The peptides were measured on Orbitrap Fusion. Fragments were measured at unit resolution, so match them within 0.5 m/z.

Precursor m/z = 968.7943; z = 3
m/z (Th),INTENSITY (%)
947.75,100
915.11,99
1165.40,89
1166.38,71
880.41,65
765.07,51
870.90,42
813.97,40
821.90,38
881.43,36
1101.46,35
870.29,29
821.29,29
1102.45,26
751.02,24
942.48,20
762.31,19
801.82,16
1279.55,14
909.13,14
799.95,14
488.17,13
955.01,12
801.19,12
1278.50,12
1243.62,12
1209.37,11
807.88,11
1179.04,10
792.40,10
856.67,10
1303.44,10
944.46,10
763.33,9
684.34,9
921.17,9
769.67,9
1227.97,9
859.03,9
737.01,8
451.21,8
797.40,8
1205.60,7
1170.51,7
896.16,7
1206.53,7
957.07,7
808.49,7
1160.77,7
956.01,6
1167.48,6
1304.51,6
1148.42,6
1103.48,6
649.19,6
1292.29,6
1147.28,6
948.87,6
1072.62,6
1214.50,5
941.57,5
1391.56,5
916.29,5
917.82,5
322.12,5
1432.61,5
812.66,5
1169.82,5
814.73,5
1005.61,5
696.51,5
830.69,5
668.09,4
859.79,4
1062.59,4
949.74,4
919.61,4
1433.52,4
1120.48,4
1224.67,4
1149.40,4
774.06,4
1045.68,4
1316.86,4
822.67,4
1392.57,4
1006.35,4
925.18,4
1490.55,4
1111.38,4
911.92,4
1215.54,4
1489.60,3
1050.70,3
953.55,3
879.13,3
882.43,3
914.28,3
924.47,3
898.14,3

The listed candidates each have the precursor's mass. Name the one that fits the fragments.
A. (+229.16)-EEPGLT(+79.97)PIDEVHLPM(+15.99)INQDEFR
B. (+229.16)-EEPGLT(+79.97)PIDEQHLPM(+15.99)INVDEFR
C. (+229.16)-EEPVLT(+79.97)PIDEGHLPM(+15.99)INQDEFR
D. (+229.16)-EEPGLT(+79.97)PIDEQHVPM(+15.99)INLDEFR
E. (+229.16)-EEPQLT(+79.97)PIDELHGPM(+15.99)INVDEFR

The answer is C, (+229.16)-EEPVLT(+79.97)PIDEGHLPM(+15.99)INQDEFR.

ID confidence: 0.99
Fragment ions:
322.12: y2
451.21: y3
921.17: y7
1165.40: y9
1278.50: y10
737.01: y12^2
801.82: y13^2
859.03: y14^2
915.11: y15^2
1209.37: y20^2
488.17: b2
684.34: b4
797.40: b5
1303.44: b9
1432.61: b10
1489.60: b11
813.97: b12^2
870.90: b13^2
1227.97: b19^2
1148.42: y9-NH3
792.40: y13-H2O^2
955.01: y16-H2O^2
1005.61: y17-H3PO4^2
1224.67: y21-H3PO4^2
880.41: b6-H3PO4
1205.60: b9-H3PO4
1391.56: b11-H3PO4
696.51: b11-H3PO4^2
765.07: b12-H3PO4^2
821.90: b13-H3PO4^2
1179.04: b19-H3PO4^2
1316.86: b21-H3PO4^2
881.43: b6-H3PO4 isotope
1149.40: y9-NH3 isotope
1166.38: y9 isotope
1206.53: b9-H3PO4 isotope
1304.51: b9 isotope
1392.57: b11-H3PO4 isotope
1433.52: b10 isotope
1490.55: b11 isotope